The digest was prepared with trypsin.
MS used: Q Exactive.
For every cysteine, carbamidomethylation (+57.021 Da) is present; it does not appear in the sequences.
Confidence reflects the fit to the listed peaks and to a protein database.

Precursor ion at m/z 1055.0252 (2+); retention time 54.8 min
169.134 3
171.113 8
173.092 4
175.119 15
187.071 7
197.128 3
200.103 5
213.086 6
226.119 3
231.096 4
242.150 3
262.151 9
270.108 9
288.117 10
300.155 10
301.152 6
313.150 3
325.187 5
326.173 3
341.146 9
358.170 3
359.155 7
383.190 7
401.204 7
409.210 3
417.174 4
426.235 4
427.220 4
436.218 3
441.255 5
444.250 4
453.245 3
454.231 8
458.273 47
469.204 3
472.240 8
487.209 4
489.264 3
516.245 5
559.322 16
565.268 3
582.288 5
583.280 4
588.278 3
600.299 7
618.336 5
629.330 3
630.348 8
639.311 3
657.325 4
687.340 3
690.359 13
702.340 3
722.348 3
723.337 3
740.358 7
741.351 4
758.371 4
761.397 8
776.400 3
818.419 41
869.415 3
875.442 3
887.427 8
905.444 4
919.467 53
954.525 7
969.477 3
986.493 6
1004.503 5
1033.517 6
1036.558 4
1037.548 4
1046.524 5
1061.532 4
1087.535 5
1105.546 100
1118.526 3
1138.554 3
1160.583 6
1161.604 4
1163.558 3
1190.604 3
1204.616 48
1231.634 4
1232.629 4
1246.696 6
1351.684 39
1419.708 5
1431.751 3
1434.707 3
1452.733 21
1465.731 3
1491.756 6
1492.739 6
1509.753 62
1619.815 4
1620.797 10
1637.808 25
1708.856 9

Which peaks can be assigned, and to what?
175.119 -> y1; 262.151 -> y2; 458.273 -> y4; 559.322 -> y5; 690.359 -> y6; 761.397 -> y7; 818.419 -> y8; 919.467 -> y9; 1105.546 -> y10; 1204.616 -> y11; 1351.684 -> y12; 1452.733 -> y13; 1509.753 -> y14; 1637.808 -> y15; 1708.856 -> y16; 171.113 -> b2; 300.155 -> b3; 401.204 -> b4; 472.240 -> b5; 600.299 -> b6; 657.325 -> b7; 758.371 -> b8; 905.444 -> b9; 1004.503 -> b10; 1419.708 -> b14; 1087.535 -> y10-18; 1434.707 -> y13-18; 1491.756 -> y14-18; 1492.739 -> y14-17; 1619.815 -> y15-18; 1620.797 -> y15-17; 383.190 -> b4-18; 454.231 -> b5-18; 582.288 -> b6-18; 583.280 -> b6-17; 639.311 -> b7-18; 740.358 -> b8-18; 741.351 -> b8-17; 887.427 -> b9-18; 986.493 -> b10-18; 629.330 -> a7; 1046.524 -> precursor-17^2+; 169.134 -> internal PV-28; 173.092 -> internal TA; 187.071 -> internal GE; 197.128 -> internal PV; 200.103 -> internal AQ; 213.086 -> internal ET-18; 231.096 -> internal ET; 270.108 -> internal GET-18; 288.117 -> internal GET; 301.152 -> internal TAQ; 358.170 -> internal TAQG; 359.155 -> internal GETA

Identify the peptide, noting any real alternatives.
LGETAQGTFVWTGAMTPVSR (confident)